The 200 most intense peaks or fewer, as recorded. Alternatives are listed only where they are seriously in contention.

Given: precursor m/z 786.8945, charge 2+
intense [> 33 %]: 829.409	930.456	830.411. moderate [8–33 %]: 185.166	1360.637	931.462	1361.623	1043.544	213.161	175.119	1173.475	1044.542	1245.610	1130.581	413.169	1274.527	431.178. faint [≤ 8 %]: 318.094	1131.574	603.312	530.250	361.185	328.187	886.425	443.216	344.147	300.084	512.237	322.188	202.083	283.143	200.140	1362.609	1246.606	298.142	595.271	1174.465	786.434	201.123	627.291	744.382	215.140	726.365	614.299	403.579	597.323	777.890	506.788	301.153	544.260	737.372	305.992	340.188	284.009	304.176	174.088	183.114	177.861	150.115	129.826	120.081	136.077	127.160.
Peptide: VLN[+0.9840]DSLTPEIEADR (confidence 0.99)
PTMs: deamidation on N3
Formula: C66H109N17O27
Calculated monoisotopic mass: 1571.7679 Da
Precursor error: +4.2 ppm
Bonds covered: 9 of 13
Species: Homo sapiens
Precursor neutral mass: 1571.774 Da
Order taken from the database: V1-L2, P8-E9, I10-E11, A12-D13
Assignments: 175.119 y1+ | 183.114 int SL-H2O | 185.166 a2+ | 201.123 int SL | 213.161 b2+ | 215.140 int LT | 300.084 int N[+0.9840]DS-H2O | 318.094 int N[+0.9840]DS | 328.187 b3+ | 340.188 int PEI | 344.147 int LN[+0.9840]D | 361.185 y3+ | 431.178 int LN[+0.9840]DS | 443.216 b4+ | 512.237 b5-H2O+ | 530.250 b5+ | 603.312 y5+ | 614.299 y11-H2O++ | 726.365 b7-H2O+ | 744.382 b7+ | 777.890 precursor-H2O++ | 829.409 y7+ | 830.411 y7+ M+1 | 930.456 y8+ | 931.462 y8+ M+1 | 1043.544 y9+ | 1044.542 y9+ M+1 | 1130.581 y10+ | 1131.574 y10+ M+1 | 1245.610 y11+ | 1246.606 y11+ M+1 | 1360.637 y12+

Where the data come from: Sample organism: Homo sapiens. The protease used was trypsin. MS/MS fragmentation: HCD.